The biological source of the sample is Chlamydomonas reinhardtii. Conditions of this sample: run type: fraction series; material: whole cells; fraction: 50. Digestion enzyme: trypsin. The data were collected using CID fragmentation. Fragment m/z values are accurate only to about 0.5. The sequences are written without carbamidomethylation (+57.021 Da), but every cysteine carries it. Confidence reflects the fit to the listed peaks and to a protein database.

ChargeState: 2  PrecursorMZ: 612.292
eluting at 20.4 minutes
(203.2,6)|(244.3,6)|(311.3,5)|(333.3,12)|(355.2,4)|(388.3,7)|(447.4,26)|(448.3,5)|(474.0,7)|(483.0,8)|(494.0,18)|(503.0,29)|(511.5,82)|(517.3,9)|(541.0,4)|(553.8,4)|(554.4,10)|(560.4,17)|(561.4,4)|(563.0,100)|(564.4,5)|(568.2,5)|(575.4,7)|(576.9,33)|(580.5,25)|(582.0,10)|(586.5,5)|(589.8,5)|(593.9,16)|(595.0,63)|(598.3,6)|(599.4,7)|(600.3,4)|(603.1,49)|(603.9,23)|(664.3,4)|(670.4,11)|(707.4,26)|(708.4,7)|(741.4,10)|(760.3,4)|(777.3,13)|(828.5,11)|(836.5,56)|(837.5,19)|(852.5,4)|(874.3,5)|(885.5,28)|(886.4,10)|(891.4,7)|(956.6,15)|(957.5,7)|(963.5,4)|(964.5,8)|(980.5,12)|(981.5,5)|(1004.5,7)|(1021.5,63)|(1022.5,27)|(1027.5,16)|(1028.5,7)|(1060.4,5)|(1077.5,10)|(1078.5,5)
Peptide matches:
1) AMGQEM(ox)INSVK [99%]
PTMs: oxidation on M6
Elemental formula: C49H86N14O18S2
Theoretical neutral mass: 1222.5686 Da
Explained intensity: 51%
Backbone bonds with an ion: 9 of 10
Protein's organism: Chlamydomonas reinhardtii
Order not fixed by the main ion series: S9-V10
Identified fragments:
203.2 b2
333.3 y3
388.3 b4
447.4 y4
448.3 y4 iso1
483.0 y8++
511.5 y9++
517.3 b5
560.4 y5
561.4 y5 iso1
576.9 y10++
603.1 parent-H2O++
664.3 b6
707.4 y6
708.4 y6 iso1
760.3 b7-NH3
777.3 b7
836.5 y7
837.5 y7 iso1
874.3 b8-NH3
891.4 b8
964.5 y8
1004.5 y9-NH3
1021.5 y9
1022.5 y9 iso1
1060.4 b10-NH3
1077.5 b10
1078.5 b10 iso1